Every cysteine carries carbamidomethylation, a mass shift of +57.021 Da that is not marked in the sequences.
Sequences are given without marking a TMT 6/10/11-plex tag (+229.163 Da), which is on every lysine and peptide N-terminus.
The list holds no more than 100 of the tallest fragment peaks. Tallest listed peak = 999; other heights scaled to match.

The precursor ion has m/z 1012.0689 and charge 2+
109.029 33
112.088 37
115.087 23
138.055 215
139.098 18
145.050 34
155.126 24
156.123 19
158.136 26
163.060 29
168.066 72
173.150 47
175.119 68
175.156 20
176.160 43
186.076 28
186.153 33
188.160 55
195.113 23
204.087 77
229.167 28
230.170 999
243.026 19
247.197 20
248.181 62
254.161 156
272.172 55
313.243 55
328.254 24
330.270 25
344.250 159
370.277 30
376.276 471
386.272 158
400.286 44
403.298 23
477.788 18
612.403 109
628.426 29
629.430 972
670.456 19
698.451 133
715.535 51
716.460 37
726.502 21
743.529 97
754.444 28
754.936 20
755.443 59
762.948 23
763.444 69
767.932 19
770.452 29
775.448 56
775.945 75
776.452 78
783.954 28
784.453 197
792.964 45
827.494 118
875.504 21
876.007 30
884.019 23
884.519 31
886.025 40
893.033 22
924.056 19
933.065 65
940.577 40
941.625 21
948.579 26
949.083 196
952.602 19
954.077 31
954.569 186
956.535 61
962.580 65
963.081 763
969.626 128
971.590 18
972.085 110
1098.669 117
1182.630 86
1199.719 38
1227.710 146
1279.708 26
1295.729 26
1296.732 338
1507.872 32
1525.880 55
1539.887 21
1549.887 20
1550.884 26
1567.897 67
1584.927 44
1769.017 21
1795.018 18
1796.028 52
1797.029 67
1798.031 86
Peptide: RKPEEES(ph)PRK
Assignment confidence: near certain
Mods: phosphorylation on S7
Calculated mass: 2022.1232 Da
Error: +0.0 ppm
Precursor neutral mass: 2022.123 Da
Annotated peaks:
376.276 y1
629.430 y3
386.272 b1
743.529 b2
969.626 b4
1098.669 b5
1227.710 b6
612.403 y3-NH3
698.451 y4-H3PO4
827.494 y5-H3PO4
956.535 y6-H3PO4
1182.630 y8-H3PO4
1539.887 y9-H3PO4
770.452 y9-H3PO4++
726.502 b2-NH3
952.602 b4-NH3
1296.732 b7-H3PO4
1549.887 b9-H3PO4
775.448 b9-H3PO4++
715.535 a2
941.625 a4
1199.719 a6
963.081 parent-H3PO4++
254.161 internal-PR
112.088 immonium R-NH3
230.170 cleaved tag
775.945 b9-H3PO4++ iso1
776.452 b9-H3PO4++ iso2
1550.884 b9-H3PO4 iso1

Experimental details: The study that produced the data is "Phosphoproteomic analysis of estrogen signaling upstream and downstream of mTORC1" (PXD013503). Origin (species): Homo sapiens. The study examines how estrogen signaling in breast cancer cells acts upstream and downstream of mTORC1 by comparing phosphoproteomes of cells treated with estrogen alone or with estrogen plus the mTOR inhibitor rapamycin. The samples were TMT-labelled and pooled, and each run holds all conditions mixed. Sample details: strain: MCF-7; material: cells; mixed conditions: estrogen; estrogen plus rapamycin. Instrument: Q Exactive.